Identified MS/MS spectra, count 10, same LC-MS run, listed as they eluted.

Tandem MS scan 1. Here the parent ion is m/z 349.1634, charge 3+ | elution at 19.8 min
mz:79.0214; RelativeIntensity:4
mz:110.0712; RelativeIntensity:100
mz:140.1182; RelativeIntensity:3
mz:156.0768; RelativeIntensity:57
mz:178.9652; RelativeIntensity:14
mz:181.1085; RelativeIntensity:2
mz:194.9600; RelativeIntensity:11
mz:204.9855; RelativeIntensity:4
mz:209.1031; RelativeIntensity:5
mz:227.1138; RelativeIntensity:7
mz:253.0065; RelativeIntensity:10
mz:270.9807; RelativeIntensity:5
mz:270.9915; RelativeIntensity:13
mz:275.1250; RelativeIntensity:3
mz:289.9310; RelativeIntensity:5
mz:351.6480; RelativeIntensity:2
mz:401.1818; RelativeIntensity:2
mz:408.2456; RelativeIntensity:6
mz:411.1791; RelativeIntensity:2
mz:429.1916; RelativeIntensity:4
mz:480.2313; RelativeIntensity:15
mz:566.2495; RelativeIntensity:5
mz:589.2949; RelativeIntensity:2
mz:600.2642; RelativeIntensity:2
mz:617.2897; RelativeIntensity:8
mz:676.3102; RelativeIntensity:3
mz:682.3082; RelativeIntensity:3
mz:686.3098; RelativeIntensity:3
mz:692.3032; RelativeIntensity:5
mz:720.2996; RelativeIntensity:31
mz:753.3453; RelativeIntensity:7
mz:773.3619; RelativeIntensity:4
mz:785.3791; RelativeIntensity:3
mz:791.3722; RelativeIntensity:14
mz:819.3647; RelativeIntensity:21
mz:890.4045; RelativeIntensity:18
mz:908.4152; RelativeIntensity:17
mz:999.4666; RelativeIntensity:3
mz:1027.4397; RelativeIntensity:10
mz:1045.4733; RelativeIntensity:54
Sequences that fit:
  HARDHCVAH | near certain, 99%
Fragment annotation: 156.0768: y1, 227.1138: y2, 429.1916: y4, 566.2495: y5, 908.4152: y8, 209.1031: b2, 480.2313: b4, 617.2897: b5, 720.2996: b6, 819.3647: b7, 890.4045: b8, 411.1791: y4-H2O, 600.2642: b5-NH3, 351.6480: b6-H2O 2+, 401.1818: b7-H2O 2+, 181.1085: a2, 589.2949: a5, 692.3032: a6, 791.3722: a7, 1045.4733: prec, 110.0712: immonium H

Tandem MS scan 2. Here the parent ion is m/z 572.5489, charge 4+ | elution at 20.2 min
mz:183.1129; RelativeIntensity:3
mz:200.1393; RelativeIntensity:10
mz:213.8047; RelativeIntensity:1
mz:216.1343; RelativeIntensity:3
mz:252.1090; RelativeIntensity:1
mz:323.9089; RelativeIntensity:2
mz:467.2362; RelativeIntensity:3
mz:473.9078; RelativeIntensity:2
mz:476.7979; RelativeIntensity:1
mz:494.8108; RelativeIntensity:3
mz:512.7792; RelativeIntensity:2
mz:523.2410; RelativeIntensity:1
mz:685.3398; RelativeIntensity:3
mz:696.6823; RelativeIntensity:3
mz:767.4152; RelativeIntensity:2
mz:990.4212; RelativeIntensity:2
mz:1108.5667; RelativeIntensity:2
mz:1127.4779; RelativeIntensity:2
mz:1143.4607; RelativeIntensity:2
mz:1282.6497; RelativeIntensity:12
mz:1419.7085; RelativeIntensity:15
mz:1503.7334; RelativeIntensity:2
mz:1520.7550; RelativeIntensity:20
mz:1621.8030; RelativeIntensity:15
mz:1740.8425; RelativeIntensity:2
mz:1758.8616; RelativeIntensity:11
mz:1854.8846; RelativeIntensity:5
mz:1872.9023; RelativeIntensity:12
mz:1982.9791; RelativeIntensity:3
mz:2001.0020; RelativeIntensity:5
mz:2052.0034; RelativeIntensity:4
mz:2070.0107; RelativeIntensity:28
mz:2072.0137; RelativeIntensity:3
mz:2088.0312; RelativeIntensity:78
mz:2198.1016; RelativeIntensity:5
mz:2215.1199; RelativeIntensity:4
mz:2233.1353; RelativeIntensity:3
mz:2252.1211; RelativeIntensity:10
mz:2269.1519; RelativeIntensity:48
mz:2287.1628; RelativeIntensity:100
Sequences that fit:
  AKSKNHTTHNQSRKWHRNG | near certain, 99%
Fragment annotation: 1282.6497: y10, 1419.7085: y11, 473.9078: y11 3+, 1520.7550: y12, 1621.8030: y13, 1758.8616: y14, 1872.9023: y15, 2001.0020: y16, 2088.0312: y17, 696.6823: y17 3+, 1108.5667: y18 2+, 200.1393: b2, 767.4152: b7, 1503.7334: y12-NH3, 1740.8425: y14-H2O, 1854.8846: y15-H2O, 1982.9791: y16-H2O, 2070.0107: y17-H2O, 2198.1016: y18-H2O, 183.1129: b2-NH3, 2287.1628: prec, 216.1343: int. KS, 252.1090: int. NH, 467.2362: int. SKNH

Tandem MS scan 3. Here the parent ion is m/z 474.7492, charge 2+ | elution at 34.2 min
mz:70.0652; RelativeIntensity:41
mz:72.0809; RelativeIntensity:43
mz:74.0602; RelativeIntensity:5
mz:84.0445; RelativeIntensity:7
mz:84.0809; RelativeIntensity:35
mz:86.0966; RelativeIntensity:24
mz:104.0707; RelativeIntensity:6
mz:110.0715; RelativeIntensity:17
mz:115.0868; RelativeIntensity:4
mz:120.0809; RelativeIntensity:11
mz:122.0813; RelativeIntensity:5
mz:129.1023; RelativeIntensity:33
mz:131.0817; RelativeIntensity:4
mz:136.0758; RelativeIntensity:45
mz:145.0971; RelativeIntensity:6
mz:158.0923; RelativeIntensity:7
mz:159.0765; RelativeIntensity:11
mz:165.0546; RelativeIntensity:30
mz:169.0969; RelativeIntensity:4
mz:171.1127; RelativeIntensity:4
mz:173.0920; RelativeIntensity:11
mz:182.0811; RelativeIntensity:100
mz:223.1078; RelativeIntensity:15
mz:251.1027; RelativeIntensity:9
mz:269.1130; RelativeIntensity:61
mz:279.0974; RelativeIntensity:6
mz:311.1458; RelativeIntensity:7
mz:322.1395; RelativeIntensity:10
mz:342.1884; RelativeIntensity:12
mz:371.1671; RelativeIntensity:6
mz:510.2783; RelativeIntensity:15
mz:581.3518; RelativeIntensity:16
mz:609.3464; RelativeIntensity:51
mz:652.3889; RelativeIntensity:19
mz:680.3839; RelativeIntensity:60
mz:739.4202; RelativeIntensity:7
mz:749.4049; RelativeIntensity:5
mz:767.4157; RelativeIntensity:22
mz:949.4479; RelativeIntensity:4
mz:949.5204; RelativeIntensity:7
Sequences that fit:
  NARPAVASY | near certain, 99%
Fragment annotation: 182.0811: y1, 269.1130: y2, 342.1884: b3, 510.2783: b5, 609.3464: b6, 680.3839: b7, 767.4157: b8, 251.1027: y2-H2O, 322.1395: y3-H2O, 749.4049: b8-H2O, 158.0923: a2, 581.3518: a6, 652.3889: a7, 739.4202: a8, 131.0817: int. AS-CO, 159.0765: int. AS, 169.0969: int. PA, 171.1127: int. AV, 70.0652: immonium P, 72.0809: immonium V, 136.0758: immonium Y

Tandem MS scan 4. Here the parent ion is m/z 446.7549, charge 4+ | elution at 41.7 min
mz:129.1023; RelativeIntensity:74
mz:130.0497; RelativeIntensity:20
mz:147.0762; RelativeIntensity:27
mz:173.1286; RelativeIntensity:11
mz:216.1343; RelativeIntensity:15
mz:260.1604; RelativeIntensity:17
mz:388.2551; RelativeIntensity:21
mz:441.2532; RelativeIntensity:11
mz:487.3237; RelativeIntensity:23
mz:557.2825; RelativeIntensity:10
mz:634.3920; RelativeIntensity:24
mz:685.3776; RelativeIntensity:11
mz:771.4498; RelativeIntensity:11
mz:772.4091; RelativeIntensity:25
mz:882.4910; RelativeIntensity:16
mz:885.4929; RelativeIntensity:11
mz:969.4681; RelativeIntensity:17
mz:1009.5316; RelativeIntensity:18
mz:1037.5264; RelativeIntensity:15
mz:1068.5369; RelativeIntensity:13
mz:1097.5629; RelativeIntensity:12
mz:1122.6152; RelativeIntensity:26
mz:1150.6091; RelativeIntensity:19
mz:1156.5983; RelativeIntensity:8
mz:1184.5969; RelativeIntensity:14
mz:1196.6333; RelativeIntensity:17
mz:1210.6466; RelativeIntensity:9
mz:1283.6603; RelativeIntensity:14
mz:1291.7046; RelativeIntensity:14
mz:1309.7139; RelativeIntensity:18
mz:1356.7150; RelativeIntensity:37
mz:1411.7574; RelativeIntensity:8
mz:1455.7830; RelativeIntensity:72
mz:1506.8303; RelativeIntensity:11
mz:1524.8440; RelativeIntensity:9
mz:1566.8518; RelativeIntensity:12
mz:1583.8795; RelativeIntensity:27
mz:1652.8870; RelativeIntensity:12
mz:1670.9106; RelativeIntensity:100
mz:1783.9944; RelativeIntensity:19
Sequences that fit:
  LSKVWRDQHFVKIQ | near certain, 99%
Fragment annotation: 147.0762: y1, 260.1604: y2, 388.2551: y3, 487.3237: y4, 634.3920: y5, 771.4498: y6, 1356.7150: y10, 1455.7830: y11, 1583.8795: y12, 1670.9106: y13, 885.4929: b7, 1150.6091: b9, 1524.8440: b12, 130.0497: y1-NH3, 1566.8518: y12-NH3, 1652.8870: y13-H2O, 1506.8303: b12-H2O, 173.1286: a2, 1122.6152: a9, 1783.9944: prec, 216.1343: int. SK, 557.2825: int. VWRD

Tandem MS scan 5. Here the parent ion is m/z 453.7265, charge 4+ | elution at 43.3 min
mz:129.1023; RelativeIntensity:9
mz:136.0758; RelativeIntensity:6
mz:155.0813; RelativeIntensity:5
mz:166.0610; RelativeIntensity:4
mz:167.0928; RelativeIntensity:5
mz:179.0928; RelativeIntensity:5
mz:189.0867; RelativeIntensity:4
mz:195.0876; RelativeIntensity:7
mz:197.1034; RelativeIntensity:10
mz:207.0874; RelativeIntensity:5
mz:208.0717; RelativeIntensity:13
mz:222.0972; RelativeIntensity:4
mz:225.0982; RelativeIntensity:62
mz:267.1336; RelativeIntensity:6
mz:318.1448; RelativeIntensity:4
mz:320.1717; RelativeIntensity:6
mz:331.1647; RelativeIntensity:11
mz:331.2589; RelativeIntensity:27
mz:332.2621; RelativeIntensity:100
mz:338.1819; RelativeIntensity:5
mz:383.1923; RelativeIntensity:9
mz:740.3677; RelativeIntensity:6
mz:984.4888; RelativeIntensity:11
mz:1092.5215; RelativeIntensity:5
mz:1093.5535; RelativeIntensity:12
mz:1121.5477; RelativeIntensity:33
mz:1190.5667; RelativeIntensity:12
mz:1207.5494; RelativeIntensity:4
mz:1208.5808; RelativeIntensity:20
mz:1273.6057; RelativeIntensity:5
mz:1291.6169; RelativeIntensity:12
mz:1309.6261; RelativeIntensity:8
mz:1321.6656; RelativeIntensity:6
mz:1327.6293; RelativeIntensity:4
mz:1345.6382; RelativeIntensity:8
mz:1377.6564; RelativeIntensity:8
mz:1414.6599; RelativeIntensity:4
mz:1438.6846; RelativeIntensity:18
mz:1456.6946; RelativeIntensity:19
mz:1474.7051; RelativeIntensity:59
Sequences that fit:
  ISHPGLDNSRPFHSTF | very likely, 90%
Fragment annotation: 267.1336: y2, 1092.5215: y9, 1207.5494: y10, 1377.6564: y12, 1474.7051: y13, 338.1819: b3, 1321.6656: b12, 1456.6946: y13-H2O, 320.1717: b3-H2O, 383.1923: int. PGLD

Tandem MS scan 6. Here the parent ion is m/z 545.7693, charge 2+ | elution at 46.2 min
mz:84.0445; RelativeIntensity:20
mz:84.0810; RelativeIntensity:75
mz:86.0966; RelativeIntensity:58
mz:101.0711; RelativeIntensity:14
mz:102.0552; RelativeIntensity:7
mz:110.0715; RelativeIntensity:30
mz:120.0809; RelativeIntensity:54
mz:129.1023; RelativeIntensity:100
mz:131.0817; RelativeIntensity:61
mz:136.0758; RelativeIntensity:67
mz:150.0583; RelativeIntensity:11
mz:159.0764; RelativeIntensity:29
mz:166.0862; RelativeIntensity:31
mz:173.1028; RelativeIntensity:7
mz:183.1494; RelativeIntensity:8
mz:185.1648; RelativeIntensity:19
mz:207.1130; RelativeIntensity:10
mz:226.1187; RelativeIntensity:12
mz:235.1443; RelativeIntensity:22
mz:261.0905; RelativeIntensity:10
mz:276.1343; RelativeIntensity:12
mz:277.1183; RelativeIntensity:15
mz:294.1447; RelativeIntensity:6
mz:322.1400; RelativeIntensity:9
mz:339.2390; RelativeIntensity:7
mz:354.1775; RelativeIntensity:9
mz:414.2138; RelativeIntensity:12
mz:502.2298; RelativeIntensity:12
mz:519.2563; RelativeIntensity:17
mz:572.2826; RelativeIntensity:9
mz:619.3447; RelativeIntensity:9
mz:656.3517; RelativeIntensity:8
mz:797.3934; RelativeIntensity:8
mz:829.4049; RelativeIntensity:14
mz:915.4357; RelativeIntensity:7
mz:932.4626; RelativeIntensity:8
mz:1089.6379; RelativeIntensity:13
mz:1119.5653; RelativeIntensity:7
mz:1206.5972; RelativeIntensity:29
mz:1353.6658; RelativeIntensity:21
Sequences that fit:
  SAYLHPQQF | near certain, 99%
Fragment annotation: 166.0862: y1, 294.1447: y2, 519.2563: y4, 932.4626: y7, 159.0764: b2, 322.1400: b3, 572.2826: b5, 797.3934: b7, 276.1343: y2-H2O, 277.1183: y2-NH3, 502.2298: y4-NH3, 915.4357: y7-NH3, 131.0817: a2, 226.1187: int. PQ, 354.1775: int. PQQ, 414.2138: int. YLH, 84.0445: immonium Q-NH3, 86.0966: immonium L/I, 101.0711: immonium Q, 110.0715: immonium H, 120.0809: immonium F, 136.0758: immonium Y

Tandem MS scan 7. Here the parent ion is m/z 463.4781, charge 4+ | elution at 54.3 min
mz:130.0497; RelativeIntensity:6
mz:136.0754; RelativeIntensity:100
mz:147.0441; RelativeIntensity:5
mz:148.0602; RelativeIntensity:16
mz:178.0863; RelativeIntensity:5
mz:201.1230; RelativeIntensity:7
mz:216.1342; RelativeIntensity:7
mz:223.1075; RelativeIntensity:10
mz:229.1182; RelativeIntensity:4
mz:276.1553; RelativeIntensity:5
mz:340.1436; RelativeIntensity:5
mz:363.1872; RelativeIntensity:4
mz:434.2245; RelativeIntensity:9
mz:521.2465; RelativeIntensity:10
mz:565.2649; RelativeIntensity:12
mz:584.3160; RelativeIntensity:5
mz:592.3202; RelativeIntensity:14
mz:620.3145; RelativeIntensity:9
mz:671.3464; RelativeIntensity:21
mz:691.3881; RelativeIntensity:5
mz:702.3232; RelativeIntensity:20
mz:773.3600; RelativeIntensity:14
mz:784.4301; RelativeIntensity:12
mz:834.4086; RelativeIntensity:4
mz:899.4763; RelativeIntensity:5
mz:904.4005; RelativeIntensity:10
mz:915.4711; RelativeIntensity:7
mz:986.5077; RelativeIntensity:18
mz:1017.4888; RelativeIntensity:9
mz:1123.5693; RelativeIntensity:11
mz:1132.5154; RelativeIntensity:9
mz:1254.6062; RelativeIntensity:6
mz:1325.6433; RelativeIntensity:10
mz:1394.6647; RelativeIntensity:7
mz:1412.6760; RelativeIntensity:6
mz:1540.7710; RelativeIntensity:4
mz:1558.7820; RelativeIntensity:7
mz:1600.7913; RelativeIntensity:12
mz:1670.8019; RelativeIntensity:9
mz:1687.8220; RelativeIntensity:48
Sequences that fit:
  YSNRVVDLMAHMASKE | near certain, 99%
Fragment annotation: 148.0602: y1, 276.1553: y2, 363.1872: y3, 434.2245: y4, 565.2649: y5, 702.3232: y6, 773.3600: y7, 904.4005: y8, 1017.4888: y9, 1132.5154: y10, 1600.7913: y14, 1687.8220: y15, 521.2465: b4, 620.3145: b5, 834.4086: b7, 130.0497: y1-H2O, 1670.8019: y15-NH3, 223.1075: a2, 592.3202: a5, 201.1230: int. DL-CO, 216.1342: int. SK, 229.1182: int. DL, 340.1436: int. MAH, 136.0754: immonium Y

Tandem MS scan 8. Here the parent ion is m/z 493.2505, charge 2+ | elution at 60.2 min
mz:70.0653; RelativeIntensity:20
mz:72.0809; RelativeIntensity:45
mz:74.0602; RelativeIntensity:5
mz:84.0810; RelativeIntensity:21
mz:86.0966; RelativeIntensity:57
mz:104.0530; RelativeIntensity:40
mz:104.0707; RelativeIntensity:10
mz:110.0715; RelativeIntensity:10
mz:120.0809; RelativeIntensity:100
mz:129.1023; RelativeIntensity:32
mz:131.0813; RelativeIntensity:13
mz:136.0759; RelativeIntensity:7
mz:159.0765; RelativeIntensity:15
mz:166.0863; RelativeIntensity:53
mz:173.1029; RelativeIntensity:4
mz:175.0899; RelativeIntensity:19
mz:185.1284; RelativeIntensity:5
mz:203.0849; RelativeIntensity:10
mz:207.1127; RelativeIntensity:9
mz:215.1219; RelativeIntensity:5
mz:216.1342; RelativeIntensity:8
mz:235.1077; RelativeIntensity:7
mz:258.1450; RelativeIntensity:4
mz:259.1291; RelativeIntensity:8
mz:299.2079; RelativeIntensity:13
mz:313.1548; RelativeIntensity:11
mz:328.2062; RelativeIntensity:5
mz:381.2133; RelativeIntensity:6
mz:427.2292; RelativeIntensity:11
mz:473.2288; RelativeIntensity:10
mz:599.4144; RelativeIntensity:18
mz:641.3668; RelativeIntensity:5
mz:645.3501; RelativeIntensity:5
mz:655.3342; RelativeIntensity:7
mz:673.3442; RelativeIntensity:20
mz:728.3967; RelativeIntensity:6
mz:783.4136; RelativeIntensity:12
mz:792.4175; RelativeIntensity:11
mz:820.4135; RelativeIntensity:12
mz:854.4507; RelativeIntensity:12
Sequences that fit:
  MANRLSFF | near certain, 99%
Fragment annotation: 166.0863: y1, 313.1548: y2, 783.4136: y6, 854.4507: y7, 203.0849: b2, 473.2288: b4, 673.3442: b6, 820.4135: b7, 655.3342: b6-H2O, 175.0899: a2, 645.3501: a6, 792.4175: a7, 207.1127: int. SF-CO, 235.1077: int. SF, 86.0966: immonium L/I, 104.0530: immonium M, 120.0809: immonium F

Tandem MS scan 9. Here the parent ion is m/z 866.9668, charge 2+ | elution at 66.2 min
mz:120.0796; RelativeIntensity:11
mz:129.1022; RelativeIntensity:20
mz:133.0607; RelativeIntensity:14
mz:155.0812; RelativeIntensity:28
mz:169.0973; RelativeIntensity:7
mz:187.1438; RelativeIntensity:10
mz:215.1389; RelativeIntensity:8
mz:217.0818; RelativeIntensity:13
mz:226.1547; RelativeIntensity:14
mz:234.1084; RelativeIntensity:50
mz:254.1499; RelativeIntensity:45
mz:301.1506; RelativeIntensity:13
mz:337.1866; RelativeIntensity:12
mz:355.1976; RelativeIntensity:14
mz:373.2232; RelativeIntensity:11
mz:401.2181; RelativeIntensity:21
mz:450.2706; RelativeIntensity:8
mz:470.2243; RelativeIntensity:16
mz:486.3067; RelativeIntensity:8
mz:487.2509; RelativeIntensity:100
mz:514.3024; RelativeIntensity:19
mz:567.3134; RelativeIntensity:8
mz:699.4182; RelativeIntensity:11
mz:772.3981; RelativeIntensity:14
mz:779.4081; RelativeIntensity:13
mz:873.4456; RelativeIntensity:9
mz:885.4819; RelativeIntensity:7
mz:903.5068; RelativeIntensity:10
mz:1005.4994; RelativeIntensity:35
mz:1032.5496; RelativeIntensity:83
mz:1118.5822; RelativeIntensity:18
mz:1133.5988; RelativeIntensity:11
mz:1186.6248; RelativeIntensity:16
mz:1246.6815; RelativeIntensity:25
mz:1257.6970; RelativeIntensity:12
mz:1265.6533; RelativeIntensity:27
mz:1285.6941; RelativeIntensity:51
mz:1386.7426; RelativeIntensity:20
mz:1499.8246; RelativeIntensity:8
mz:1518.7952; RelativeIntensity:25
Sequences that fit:
  LTPGVFIGKGFEPGVTN | very likely, 90%
Fragment annotation: 133.0607: y1, 234.1084: y2, 487.2509: y5, 1005.4994: y10, 1118.5822: y11, 1265.6533: y12, 1518.7952: y15, 215.1389: b2, 1246.6815: b12, 1499.8246: b15, 217.0818: y2-NH3, 470.2243: y5-NH3, 450.2706: b5-H2O, 187.1438: a2, 155.0812: int. PG, 254.1499: int. PGV, 355.1976: int. TPGV, 401.2181: int. PGVF, 514.3024: int. PGVFI, 120.0796: immonium F

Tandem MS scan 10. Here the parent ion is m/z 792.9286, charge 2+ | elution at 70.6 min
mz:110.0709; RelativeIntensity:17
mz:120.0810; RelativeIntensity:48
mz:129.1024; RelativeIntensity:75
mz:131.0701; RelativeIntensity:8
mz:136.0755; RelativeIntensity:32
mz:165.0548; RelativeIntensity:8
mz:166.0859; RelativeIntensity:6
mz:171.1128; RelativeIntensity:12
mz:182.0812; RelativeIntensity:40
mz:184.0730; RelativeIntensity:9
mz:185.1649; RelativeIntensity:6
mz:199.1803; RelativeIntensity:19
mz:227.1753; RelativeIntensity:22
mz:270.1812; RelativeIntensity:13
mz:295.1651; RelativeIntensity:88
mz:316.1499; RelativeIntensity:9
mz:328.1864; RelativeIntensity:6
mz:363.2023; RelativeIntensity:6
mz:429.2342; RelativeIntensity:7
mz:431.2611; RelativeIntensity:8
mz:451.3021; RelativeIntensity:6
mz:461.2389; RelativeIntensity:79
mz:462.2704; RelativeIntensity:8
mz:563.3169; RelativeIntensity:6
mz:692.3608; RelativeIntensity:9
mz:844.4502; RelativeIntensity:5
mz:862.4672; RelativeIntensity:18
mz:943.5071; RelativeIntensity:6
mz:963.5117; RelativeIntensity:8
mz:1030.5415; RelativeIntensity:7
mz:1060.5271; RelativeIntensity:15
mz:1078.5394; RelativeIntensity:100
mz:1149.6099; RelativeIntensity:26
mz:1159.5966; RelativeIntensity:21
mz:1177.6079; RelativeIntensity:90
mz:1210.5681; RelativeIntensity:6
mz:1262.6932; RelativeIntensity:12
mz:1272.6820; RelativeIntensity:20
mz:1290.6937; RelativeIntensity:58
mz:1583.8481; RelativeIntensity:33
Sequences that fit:
  FSKVTEGLTDVILY | near certain, 99%
Fragment annotation: 182.0812: y1, 295.1651: y2, 363.2023: b3, 462.2704: b4, 563.3169: b5, 692.3608: b6, 862.4672: b8, 963.5117: b9, 1078.5394: b10, 1177.6079: b11, 1290.6937: b12, 844.4502: b8-H2O, 1060.5271: b10-H2O, 1159.5966: b11-H2O, 1272.6820: b12-H2O, 1149.6099: a11, 1262.6932: a12, 171.1128: int. GL, 199.1803: int. IL-CO, 227.1753: int. IL, 316.1499: int. TDV, 328.1864: int. DVI, 429.2342: int. LTDV, 120.0810: immonium F, 136.0755: immonium Y

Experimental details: The study covers Homo sapiens and Human immunodeficiency virus 1. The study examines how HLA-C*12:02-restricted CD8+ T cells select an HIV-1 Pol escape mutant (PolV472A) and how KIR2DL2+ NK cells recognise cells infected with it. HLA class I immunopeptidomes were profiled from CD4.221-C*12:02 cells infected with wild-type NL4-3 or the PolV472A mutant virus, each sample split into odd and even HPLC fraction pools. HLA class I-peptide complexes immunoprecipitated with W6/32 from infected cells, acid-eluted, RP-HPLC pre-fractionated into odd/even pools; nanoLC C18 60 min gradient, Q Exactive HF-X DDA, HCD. Experimental condition: strain: CD4.221-C*12:02; material: B lymphoblastoid cells; treatment: HIV-1 NL4-3 PolV472A infection; genotype: virus Pol V472A mutant; time: 3 days post infection; extract: HLA class I peptides (W6/32 immunoprecipitation); fraction: even fraction pool. Data were acquired on peptides that had not been treated with a protease.